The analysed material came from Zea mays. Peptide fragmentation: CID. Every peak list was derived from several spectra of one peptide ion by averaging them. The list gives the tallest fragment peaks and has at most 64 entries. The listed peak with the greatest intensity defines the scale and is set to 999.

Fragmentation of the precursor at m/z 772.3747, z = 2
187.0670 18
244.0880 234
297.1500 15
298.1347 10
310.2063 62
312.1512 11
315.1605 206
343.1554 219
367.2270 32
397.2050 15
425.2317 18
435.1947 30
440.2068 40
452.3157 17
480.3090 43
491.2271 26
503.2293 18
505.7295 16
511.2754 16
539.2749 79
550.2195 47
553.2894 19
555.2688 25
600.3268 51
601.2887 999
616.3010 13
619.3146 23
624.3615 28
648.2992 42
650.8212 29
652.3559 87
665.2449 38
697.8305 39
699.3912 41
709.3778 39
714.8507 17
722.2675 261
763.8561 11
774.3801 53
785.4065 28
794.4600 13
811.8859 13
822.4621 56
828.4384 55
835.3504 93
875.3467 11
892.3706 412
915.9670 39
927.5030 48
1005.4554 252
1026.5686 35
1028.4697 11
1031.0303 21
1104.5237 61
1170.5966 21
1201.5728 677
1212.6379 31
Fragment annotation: y3 +MER at 435.1947; y4 +D at 550.2195; y5 +D at 665.2449; y6 +G at 722.2675; y7 +I at 835.3504; y8 +G at 892.3706; y9 +I at 1005.4554; y9 2+ at 503.2293; y10 +V at 1104.5237; y11 +P at 1201.5728; y11 2+ at 601.2887; y12 2+ +V at 650.8212; y14 2+ +AG at 714.8507; b2 +DA at 187.0670; b3 +G at 244.0880; b4 +V at 343.1554; b5 +P at 440.2068; b6 +V at 539.2749; b7 +I at 652.3559; b8 +G at 709.3778; b9 +I at 822.4621; y8-NH3 at 875.3467; a4 at 315.1605; a6 at 511.2754; a7 at 624.3615; a9 at 794.4600; parent-NH3 2+ at 763.8561; int PVI at 310.2063; int PVIG at 367.2270; int PVIGI at 480.3090
Best match: DAGVPVIGIGDDMER [0.99]
PTMs: none; Formula: C64H106N18O24S; Calculated mass: 1542.7348 Da; Share of listed intensity explained: 85%